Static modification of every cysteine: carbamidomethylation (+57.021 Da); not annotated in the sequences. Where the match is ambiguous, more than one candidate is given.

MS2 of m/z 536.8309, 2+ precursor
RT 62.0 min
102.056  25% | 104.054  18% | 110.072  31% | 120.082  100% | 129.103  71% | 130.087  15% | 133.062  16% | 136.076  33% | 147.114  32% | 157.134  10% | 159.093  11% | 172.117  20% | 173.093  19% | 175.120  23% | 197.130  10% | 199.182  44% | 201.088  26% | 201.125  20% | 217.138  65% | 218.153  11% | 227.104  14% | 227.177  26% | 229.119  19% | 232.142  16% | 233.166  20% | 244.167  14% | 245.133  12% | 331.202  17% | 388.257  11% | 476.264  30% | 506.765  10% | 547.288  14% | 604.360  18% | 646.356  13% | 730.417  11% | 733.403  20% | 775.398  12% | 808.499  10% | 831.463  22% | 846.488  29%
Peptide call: IIIEKPFGR, probability 99%
Mods: none; Monoisotopic mass: 1071.6441 Da; Precursor mass error: +3.0 ppm; Matched intensity: 35%; Bond coverage: 6 of 8; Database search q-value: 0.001; Source protein: Glucose-6-phosphate 1-dehydrogenase (ZWF1, A0A1D8PEG2); Observed mass: 1071.647 Da
Matched peaks:
102.056  25% <E immonium> | 104.054  18% <unknown> | 110.072  31% <unknown> | 120.082  100% <F immonium> | 129.103  71% <unknown> | 130.087  15% <unknown> | 133.062  16% <unknown> | 136.076  33% <unknown> | 147.114  32% <unknown> | 157.134  10% <unknown> | 159.093  11% <unknown> | 172.117  20% <unknown> | 173.093  19% <unknown> | 175.120  23% <y1> | 197.130  10% <unknown> | 199.182  44% <a2> | 201.088  26% <unknown> | 201.125  20% <unknown> | 217.138  65% <unknown> | 218.153  11% <unknown> | 227.104  14% <unknown> | 227.177  26% <b2> | 229.119  19% <unknown> | 232.142  16% <y2> | 233.166  20% <unknown> | 244.167  14% <unknown> | 245.133  12% <unknown> | 331.202  17% <unknown> | 388.257  11% <unknown> | 476.264  30% <y4> | 506.765  10% <unknown> | 547.288  14% <unknown> | 604.360  18% <y5> | 646.356  13% <unknown> | 730.417  11% <unknown> | 733.403  20% <y6> | 775.398  12% <unknown> | 808.499  10% <unknown> | 831.463  22% <unknown> | 846.488  29% <y7>

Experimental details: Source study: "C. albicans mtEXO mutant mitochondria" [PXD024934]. Species sampled: Candida albicans. Sample details: material: isolated mitochondria; extract: FASP trypsin digest. Enzymatic digestion was performed using trypsin. Precursors were fragmented using HCD; instrument: LTQ Orbitrap Elite.